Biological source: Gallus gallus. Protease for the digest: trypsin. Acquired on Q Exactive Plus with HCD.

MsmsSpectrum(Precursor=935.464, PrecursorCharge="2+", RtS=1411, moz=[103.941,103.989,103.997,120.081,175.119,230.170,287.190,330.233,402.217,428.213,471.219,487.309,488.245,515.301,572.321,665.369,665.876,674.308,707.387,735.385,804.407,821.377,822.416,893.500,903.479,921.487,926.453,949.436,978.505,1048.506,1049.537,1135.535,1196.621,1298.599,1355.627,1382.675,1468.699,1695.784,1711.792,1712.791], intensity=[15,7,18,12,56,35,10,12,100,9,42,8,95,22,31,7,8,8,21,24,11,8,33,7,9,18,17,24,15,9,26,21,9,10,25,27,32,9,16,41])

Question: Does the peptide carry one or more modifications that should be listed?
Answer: Yes, the peptide carries a TMT 6/10/11-plex tag on the N-terminus.

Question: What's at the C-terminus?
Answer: Arginine, R.

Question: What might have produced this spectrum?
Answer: [TMT6plex]-GDLGYSVGAFGEPSER (0.99)

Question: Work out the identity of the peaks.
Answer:
120.081  immonium F
175.119  y1
230.170  cleaved tag
287.190  b1
402.217  b2
471.219  y4-NH3
487.309  a3
488.245  y4
515.301  b3
572.321  b4
674.308  y6
707.387  a5
735.385  b5
804.407  b6-H2O
821.377  y7
822.416  b6
903.479  b7-H2O
921.487  b7
926.453  precursor-H2O++
949.436  y9
978.505  b8
1048.506  y10
1049.537  b9
1135.535  y11
1196.621  b10
1298.599  y12
1355.627  y13
1382.675  b12
1468.699  y14

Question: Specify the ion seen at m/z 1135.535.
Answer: The annotation at m/z 1135.535 is y11, which stands for the last 11 residues (SVGAFGEPSER), charge 1+.

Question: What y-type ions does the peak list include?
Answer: y1, y4, y6, y7, y9, y10, y11, y12, y13 and y14.

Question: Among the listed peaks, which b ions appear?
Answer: b1, b2, b3, b4, b5, b6, b7, b8, b9, b10 and b12.